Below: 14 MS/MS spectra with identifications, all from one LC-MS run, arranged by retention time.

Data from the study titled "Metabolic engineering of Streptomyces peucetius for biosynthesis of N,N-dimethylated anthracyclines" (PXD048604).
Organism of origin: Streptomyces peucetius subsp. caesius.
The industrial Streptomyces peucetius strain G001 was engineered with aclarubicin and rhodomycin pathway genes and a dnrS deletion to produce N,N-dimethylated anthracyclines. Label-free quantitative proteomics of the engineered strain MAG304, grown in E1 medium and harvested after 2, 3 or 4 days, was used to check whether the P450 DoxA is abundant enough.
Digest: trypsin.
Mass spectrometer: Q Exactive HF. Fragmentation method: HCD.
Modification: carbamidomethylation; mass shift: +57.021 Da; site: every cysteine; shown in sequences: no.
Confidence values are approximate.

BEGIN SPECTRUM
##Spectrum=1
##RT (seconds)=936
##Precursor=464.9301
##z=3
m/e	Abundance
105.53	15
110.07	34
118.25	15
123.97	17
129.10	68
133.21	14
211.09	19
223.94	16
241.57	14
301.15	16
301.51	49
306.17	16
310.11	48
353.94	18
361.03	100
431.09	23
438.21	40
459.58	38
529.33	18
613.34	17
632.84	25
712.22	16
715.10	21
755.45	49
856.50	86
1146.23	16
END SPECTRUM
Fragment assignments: 755.45 [y7], 856.50 [y8], 632.84 [y12^2+], 301.15 [b3], 438.21 [b4], 129.10 [y1-H2O], 211.09 [b4-NH3^2+], 310.11 [int GDH], 110.07 [immonium H]
What it could be: {"KGDHVTGAVRQPK": 0.90}
Monoisotopic mass: 1391.7633 Da | Precursor mass error: +3.7 ppm | Intensity explained: 48% | Bond coverage: 5 of 12 | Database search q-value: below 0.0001 | Neutral mass: 1391.768 Da

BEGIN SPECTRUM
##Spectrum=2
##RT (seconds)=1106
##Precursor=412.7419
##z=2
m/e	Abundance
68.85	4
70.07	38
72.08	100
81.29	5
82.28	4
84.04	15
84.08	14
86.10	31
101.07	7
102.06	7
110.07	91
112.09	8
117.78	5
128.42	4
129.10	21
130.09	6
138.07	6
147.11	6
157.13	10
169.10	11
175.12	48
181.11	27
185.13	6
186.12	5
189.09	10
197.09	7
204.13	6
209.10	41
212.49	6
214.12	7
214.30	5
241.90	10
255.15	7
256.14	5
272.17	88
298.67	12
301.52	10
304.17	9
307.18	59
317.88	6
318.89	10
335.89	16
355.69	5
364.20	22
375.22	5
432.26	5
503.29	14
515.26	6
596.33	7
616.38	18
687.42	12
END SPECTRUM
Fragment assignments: 175.12 [y1], 432.26 [y4], 503.29 [y5], 616.38 [y6], 687.42 [y7], 209.10 [b2], 304.17 [b3-H2O], 375.22 [b4-H2O], 181.11 [a2], 157.13 [int AI-CO], 185.13 [int AI], 72.08 [immonium V], 86.10 [immonium L/I], 110.07 [immonium H], 112.09 [immonium R-NH3]
What it could be: {"HAIAVSAR": 0.99}
Monoisotopic mass: 823.4664 Da | Precursor mass error: +3.4 ppm | Intensity explained: 48% | Bond coverage: 5 of 7 | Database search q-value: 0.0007 | Neutral mass: 823.469 Da

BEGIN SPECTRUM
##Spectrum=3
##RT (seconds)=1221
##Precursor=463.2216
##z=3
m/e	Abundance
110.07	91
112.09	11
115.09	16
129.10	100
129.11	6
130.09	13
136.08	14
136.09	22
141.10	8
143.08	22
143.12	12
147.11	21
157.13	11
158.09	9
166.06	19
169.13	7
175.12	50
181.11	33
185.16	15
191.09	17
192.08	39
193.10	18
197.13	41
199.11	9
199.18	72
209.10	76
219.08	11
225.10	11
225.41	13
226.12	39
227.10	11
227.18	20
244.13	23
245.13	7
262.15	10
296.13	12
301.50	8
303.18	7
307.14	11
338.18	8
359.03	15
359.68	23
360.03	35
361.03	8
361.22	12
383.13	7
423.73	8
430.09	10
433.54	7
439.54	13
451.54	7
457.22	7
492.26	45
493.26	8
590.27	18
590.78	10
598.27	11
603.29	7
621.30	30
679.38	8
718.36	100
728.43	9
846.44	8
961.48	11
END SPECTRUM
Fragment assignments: 175.12 [y1], 262.15 [y2], 361.22 [y3], 492.26 [y4], 621.30 [y5], 718.36 [y6], 359.68 [y6^2+], 423.73 [y7^2+], 961.48 [y8], 439.54 [y11^3+], 209.10 [b2], 296.13 [b3], 158.09 [y1-NH3], 245.13 [y2-NH3], 603.29 [y5-H2O], 181.11 [a2], 457.22 [precursor-H2O^3+], 191.09 [int SM-CO], 199.11 [int PE-CO], 219.08 [int SM], 225.10 [int HS], 227.10 [int PE], 244.13 [int DK], 110.07 [immonium H], 112.09 [immonium R-NH3], 129.11 [immonium R]
What it could be: {"AHSMDKPEMVSR": 0.99}
Monoisotopic mass: 1386.6384 Da | Precursor mass error: +3.3 ppm | Intensity explained: 47% | Bond coverage: 11 of 11 | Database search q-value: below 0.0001 | Neutral mass: 1386.643 Da

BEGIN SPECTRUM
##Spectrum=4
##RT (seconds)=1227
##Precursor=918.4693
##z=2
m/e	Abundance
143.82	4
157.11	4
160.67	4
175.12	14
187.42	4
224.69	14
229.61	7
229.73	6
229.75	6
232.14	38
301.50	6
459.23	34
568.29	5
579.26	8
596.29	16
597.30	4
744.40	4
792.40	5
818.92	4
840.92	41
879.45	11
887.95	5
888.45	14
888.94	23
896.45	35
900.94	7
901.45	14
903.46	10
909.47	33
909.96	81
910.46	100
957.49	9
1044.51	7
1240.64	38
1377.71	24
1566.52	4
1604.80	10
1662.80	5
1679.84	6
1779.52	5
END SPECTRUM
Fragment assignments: 175.12 [y1], 232.14 [y2], 957.49 [y8], 1044.51 [y9], 1240.64 [y11], 1377.71 [y12], 459.23 [b5], 596.29 [b6], 792.40 [b8], 879.45 [b9], 1604.80 [b15], 157.11 [y1-H2O], 579.26 [b6-NH3], 909.47 [precursor-H2O^2+], 909.96 [precursor-NH3^2+], 910.46 [precursor-NH3^2+ 13C]
What it could be: {"TSGGRHPVSPWGQKEGR": 0.90}
Monoisotopic mass: 1834.9187 Da | Precursor mass error: +2.9 ppm | Intensity explained: 64% | Bond coverage: 6 of 16 | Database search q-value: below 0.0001 | Neutral mass: 1834.924 Da

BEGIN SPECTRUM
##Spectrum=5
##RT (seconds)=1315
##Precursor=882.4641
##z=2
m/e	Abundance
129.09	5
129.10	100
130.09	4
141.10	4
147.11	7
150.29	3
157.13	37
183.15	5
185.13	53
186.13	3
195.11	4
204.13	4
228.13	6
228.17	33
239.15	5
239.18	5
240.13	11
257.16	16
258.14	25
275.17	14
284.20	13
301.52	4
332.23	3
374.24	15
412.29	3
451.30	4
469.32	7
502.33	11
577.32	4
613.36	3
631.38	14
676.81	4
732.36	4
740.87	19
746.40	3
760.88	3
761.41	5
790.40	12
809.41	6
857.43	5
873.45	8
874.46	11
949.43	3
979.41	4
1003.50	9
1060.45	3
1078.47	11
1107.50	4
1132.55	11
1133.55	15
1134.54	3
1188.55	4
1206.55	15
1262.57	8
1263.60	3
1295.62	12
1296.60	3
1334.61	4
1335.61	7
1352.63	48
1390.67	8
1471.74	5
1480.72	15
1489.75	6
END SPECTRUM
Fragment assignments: 147.11 [y1], 275.17 [y2], 374.24 [y3], 502.33 [y4], 631.38 [y5], 746.40 [y6], 874.46 [y7], 1003.50 [y8], 1132.55 [y9], 1295.62 [y10], 1352.63 [y11], 676.81 [y11^2+], 1480.72 [y12], 740.87 [y12^2+], 790.40 [y13^2+], 185.13 [b2], 284.20 [b3], 412.29 [b4], 469.32 [b5], 761.41 [b7], 1133.55 [b10], 1262.57 [b11], 1390.67 [b12], 1489.75 [b13], 809.41 [b14^2+], 129.10 [y1-H2O], 130.09 [y1-NH3], 257.16 [y2-H2O], 258.14 [y2-NH3], 613.36 [y5-H2O], 857.43 [y7-NH3], 1334.61 [y11-H2O], 1335.61 [y11-NH3], 732.36 [y12-NH3^2+], 451.30 [b5-H2O], 1471.74 [b13-H2O], 157.13 [a2], 873.45 [precursor-H2O^2+], 186.13 [int KG], 228.13 [int VQ], 228.17 [int VK]
What it could be: {"AIVKGYEEQDEKVQK": 0.99}
Monoisotopic mass: 1762.9101 Da | Precursor mass error: +2.0 ppm | Intensity explained: 84% | Bond coverage: 13 of 14 | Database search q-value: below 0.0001 | Neutral mass: 1762.914 Da

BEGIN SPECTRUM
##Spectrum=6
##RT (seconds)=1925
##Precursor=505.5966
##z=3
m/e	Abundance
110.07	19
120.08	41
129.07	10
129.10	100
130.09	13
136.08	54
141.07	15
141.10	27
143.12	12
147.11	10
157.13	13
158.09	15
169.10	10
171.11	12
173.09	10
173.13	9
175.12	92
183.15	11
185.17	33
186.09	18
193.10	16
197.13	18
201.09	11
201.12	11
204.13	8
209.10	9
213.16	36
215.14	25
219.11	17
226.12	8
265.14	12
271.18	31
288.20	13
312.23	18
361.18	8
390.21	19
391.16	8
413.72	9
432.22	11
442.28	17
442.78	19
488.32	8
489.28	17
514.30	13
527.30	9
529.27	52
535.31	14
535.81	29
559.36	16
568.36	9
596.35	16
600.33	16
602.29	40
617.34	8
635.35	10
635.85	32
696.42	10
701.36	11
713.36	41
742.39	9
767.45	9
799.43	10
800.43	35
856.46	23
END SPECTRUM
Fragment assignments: 175.12 [y1], 361.18 [y3], 432.22 [y4], 529.27 [y5], 265.14 [y5^2+], 201.12 [b2], 596.35 [b6], 158.09 [y1-NH3], 173.13 [a2], 226.12 [int PAG], 391.16 [int FGAD], 120.08 [immonium F]
What it could be: {"SLRPAAFGADPAGER": 0.99}
Monoisotopic mass: 1513.7637 Da | Precursor mass error: +2.8 ppm | Intensity explained: 22% | Bond coverage: 6 of 14 | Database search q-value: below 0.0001 | Neutral mass: 1513.768 Da

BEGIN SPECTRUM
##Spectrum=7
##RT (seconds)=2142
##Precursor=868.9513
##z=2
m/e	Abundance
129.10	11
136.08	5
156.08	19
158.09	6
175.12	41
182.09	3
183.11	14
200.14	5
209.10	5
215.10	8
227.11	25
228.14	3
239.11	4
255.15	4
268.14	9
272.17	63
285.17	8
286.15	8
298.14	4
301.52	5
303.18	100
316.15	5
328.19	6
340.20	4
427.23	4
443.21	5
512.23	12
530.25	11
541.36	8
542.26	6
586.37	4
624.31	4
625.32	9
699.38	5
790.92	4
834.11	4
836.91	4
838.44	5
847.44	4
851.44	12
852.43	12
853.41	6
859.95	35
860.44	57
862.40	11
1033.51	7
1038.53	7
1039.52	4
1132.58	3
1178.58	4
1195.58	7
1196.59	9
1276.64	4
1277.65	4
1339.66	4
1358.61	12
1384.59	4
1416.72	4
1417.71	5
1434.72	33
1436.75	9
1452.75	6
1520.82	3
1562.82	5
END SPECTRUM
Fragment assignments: 175.12 [y1], 303.18 [y2], 852.43 [y7], 1038.53 [y9], 1339.66 [y12], 1452.75 [y13], 285.17 [b2], 699.38 [b6], 1434.72 [b13], 158.09 [y1-NH3], 286.15 [y2-NH3], 268.14 [b2-NH3], 1416.72 [b13-H2O], 1417.71 [b13-NH3], 859.95 [precursor-H2O^2+], 860.44 [precursor-NH3^2+], 298.14 [int ESV-H2O], 316.15 [int ESV], 136.08 [immonium Y]
What it could be: {"QRLTAESVTLGYDQR": 0.90}
Monoisotopic mass: 1735.8853 Da | Precursor mass error: +1.6 ppm | Intensity explained: 49% | Bond coverage: 6 of 14 | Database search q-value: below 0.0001 | Neutral mass: 1735.888 Da

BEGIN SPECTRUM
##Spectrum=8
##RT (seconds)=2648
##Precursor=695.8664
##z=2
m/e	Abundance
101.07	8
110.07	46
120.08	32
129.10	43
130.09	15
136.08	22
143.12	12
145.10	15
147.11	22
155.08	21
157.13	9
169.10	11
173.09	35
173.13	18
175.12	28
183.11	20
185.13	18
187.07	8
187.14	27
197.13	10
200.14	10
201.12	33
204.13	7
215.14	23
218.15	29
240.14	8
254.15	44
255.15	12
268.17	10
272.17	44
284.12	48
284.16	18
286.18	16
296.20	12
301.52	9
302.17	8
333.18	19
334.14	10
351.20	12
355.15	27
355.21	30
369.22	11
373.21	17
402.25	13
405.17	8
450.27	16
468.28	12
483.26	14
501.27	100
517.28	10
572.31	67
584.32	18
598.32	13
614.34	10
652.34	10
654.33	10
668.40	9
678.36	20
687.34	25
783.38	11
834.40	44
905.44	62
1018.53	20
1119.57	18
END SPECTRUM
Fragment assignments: 147.11 [y1], 218.15 [y2], 333.18 [y3], 501.27 [y5], 572.31 [y6], 687.34 [y7], 834.40 [y8], 905.44 [y9], 1018.53 [y10], 1119.57 [y11], 173.09 [b2], 373.21 [b4], 129.10 [y1-H2O], 130.09 [y1-NH3], 200.14 [y2-H2O], 201.12 [y2-NH3], 483.26 [y5-H2O], 155.08 [b2-H2O], 254.15 [b3-H2O], 468.28 [b5-H2O], 145.10 [a2], 157.13 [int LA-CO], 169.10 [int AP], 185.13 [int LA], 187.07 [int DA], 187.14 [int TL-CO], 197.13 [int TL-H2O], 215.14 [int TL], 240.14 [int APA], 268.17 [int TLA-H2O], 284.12 [int DAP], 284.16 [int TVT-H2O], 286.18 [int TLA], 302.17 [int TVT], 334.14 [int AFD], 120.08 [immonium F]
What it could be: {"ATVTLAFDAPADAK": 0.99}
Monoisotopic mass: 1389.7140 Da | Precursor mass error: +3.1 ppm | Intensity explained: 66% | Bond coverage: 11 of 13 | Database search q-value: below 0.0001 | Neutral mass: 1389.718 Da

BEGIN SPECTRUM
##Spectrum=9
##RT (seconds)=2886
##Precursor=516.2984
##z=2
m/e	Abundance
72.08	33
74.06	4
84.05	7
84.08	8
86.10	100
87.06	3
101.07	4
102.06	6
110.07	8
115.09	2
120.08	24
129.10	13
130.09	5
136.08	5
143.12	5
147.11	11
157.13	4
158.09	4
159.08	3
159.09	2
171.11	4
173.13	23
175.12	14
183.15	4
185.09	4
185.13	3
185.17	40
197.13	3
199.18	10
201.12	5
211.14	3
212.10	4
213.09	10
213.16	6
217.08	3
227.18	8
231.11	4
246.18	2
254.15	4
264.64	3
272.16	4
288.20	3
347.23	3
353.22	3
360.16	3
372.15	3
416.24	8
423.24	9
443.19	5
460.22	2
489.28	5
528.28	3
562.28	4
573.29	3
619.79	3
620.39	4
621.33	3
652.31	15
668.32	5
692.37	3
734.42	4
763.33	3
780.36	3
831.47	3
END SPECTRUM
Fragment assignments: 147.11 [y1], 620.39 [y6], 734.42 [y7], 831.47 [y8], 416.24 [y8^2+], 201.12 [b2], 129.10 [y1-H2O], 130.09 [y1-NH3], 173.13 [a2], 84.08 [immonium K-NH3], 86.10 [immonium L/I], 87.06 [immonium N], 120.08 [immonium F]
What it could be: {"SIPNAAAFLK": 0.90}
Monoisotopic mass: 1030.5811 Da | Precursor mass error: +1.1 ppm | Intensity explained: 41% | Bond coverage: 4 of 9 | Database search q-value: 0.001 | Neutral mass: 1030.582 Da

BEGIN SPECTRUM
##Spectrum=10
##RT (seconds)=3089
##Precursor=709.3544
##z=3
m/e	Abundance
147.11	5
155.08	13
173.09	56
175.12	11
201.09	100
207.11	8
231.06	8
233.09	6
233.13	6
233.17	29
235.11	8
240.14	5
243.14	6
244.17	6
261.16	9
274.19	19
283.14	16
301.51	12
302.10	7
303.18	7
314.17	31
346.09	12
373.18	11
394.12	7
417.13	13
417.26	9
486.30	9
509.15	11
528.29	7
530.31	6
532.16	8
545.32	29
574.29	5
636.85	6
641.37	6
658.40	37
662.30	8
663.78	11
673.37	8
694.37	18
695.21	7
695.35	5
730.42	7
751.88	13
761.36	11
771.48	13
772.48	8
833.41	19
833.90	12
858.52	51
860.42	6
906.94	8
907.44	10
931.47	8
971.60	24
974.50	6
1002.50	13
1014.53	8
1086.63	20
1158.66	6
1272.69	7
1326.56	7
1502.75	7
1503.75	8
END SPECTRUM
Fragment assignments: 147.11 [y1], 417.26 [y3], 545.32 [y4], 658.40 [y5], 771.48 [y6], 858.52 [y7], 971.60 [y8], 486.30 [y8^2+], 1086.63 [y9], 1272.69 [y11], 636.85 [y11^2+], 694.37 [y12^2+], 1502.75 [y13], 751.88 [y13^2+], 833.41 [y14^2+], 906.94 [y15^2+], 201.09 [b2], 314.17 [b3], 528.29 [y4-NH3], 641.37 [y5-NH3], 173.09 [a2], 231.06 [int DD], 233.17 [int LF-CO], 243.14 [int EL], 261.16 [int LF], 302.10 [int DDA], 346.09 [int DDD], 394.12 [int YDD], 417.13 [int DDDA], 509.15 [int YDDD], 907.44 [y15^2+ 13C], 1503.75 [y13 13C]
What it could be: {"AELFYDDDADLSIIQNRK": 0.99}
Monoisotopic mass: 2125.0328 Da | Precursor mass error: +4.0 ppm | Intensity explained: 68% | Bond coverage: 14 of 17 | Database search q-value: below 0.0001 | Neutral mass: 2125.041 Da

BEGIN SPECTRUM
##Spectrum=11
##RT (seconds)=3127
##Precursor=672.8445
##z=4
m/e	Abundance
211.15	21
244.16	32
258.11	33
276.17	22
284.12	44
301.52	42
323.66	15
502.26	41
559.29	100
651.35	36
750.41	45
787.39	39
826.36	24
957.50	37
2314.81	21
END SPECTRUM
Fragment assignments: 276.17 [y2], 502.26 [y4], 559.29 [y5], 787.39 [y7], 957.50 [y9], 651.35 [b7], 750.41 [b8], 211.15 [int IP], 258.11 [int QE], 284.12 [int PAD]
What it could be: {"APANPTVVAADAIPADQEGLDIGPETR": 0.90}
Monoisotopic mass: 2687.3402 Da | Precursor mass error: +3.2 ppm | Intensity explained: 76% | Bond coverage: 7 of 26 | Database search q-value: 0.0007 | Neutral mass: 2687.349 Da

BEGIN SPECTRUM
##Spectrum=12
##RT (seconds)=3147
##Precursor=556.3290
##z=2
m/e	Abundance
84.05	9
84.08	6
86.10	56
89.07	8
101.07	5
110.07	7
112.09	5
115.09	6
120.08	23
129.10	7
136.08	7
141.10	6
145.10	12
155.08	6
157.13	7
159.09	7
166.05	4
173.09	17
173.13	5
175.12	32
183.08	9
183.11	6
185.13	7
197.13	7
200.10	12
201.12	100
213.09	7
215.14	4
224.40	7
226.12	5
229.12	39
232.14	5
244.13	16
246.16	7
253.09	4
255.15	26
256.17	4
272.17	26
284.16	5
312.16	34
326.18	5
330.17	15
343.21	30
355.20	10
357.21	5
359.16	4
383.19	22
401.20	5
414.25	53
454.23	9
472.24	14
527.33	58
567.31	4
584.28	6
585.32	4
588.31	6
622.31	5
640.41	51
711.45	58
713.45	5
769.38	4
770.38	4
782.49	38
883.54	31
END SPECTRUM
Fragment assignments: 175.12 [y1], 272.17 [y2], 343.21 [y3], 414.25 [y4], 527.33 [y5], 640.41 [y6], 711.45 [y7], 782.49 [y8], 883.54 [y9], 229.12 [b2], 330.17 [b3], 401.20 [b4], 472.24 [b5], 585.32 [b6], 255.15 [y2-NH3], 326.18 [y3-NH3], 312.16 [b3-H2O], 383.19 [b4-H2O], 454.23 [b5-H2O], 567.31 [b6-H2O], 201.12 [a2], 145.10 [int TA-CO], 155.08 [int TA-H2O], 157.13 [int AL-CO], 173.09 [int TA], 185.13 [int AL], 197.13 [int LT-H2O], 215.14 [int LT], 226.12 [int TAA-H2O], 244.13 [int TAA], 256.17 [int AAL], 357.21 [int LTAA], 86.10 [immonium L/I], 112.09 [immonium R-NH3]
What it could be: {"DLTAALLAAPR": 0.99}
Monoisotopic mass: 1110.6397 Da | Precursor mass error: +3.4 ppm | Intensity explained: 80% | Bond coverage: 9 of 10 | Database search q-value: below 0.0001 | Neutral mass: 1110.643 Da

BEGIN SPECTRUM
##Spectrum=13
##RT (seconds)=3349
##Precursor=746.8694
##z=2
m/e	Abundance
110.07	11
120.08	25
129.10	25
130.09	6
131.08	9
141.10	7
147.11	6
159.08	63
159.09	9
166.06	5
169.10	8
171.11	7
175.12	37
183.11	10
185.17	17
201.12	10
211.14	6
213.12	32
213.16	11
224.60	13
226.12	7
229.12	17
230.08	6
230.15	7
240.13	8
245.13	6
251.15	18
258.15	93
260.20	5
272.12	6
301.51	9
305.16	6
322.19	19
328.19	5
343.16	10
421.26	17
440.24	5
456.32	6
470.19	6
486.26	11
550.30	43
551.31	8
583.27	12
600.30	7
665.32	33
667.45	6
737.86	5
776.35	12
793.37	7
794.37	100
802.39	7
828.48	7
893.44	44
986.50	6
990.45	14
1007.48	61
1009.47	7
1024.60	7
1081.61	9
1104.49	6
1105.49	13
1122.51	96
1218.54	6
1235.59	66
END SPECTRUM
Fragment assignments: 175.12 [y1], 322.19 [y2], 421.26 [y3], 550.30 [y4], 665.32 [y5], 794.37 [y6], 893.44 [y7], 1007.48 [y8], 1122.51 [y9], 1235.59 [y10], 159.08 [b2], 258.15 [b3], 486.26 [b5], 600.30 [b6], 305.16 [y2-NH3], 776.35 [y6-H2O], 990.45 [y8-NH3], 1104.49 [y9-H2O], 1105.49 [y9-NH3], 240.13 [b3-H2O], 583.27 [b6-NH3], 131.08 [a2], 230.15 [a3], 737.86 [precursor-H2O^2+], 185.17 [int VL-CO], 201.12 [int LD-CO], 213.16 [int VL], 229.12 [int LD], 230.08 [int DN], 328.19 [int VLD], 343.16 [int LDN], 120.08 [immonium F]
What it could be: {"TGVLDNVEDEVFR": 0.99}
Monoisotopic mass: 1491.7205 Da | Precursor mass error: +2.5 ppm | Intensity explained: 76% | Bond coverage: 11 of 12 | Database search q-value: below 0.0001 | Neutral mass: 1491.724 Da

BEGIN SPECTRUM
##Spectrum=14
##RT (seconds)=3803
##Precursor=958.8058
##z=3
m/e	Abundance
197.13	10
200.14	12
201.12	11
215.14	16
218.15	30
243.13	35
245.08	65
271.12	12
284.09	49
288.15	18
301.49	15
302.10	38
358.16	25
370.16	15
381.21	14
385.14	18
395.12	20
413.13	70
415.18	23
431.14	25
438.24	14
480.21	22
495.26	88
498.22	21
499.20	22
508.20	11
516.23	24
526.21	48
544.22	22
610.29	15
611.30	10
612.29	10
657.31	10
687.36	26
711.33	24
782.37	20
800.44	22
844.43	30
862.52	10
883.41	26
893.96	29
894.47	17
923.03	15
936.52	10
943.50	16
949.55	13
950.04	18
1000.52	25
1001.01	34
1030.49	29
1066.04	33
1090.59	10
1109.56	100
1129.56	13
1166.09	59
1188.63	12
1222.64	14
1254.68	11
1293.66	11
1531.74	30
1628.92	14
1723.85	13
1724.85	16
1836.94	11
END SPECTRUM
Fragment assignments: 218.15 [y2], 381.21 [y3], 438.24 [y4], 495.26 [y5], 610.29 [y6], 711.33 [y7], 782.37 [y8], 883.41 [y9], 1030.49 [y10], 1129.56 [y11], 1531.74 [y15], 844.43 [y16^2+], 893.96 [y17^2+], 943.50 [y18^2+], 1000.52 [y19^2+], 1066.04 [y20^2+], 1109.56 [y21^2+], 1166.09 [y22^2+], 1222.64 [y23^2+], 302.10 [b3], 431.14 [b4], 544.22 [b5], 657.31 [b6], 200.14 [y2-H2O], 201.12 [y2-NH3], 284.09 [b3-H2O], 413.13 [b4-H2O], 526.21 [b5-H2O], 516.23 [a5], 215.14 [int EL-CO], 243.13 [int EL], 245.08 [int DE], 358.16 [int DEL], 415.18 [int GDEL]
What it could be: {"EGDELLSMNVVRPGTFVFTATDGGYAK": 0.99}
Monoisotopic mass: 2873.3906 Da | Precursor mass error: +1.7 ppm | Intensity explained: 70% | Bond coverage: 20 of 26 | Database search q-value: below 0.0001 | Neutral mass: 2873.396 Da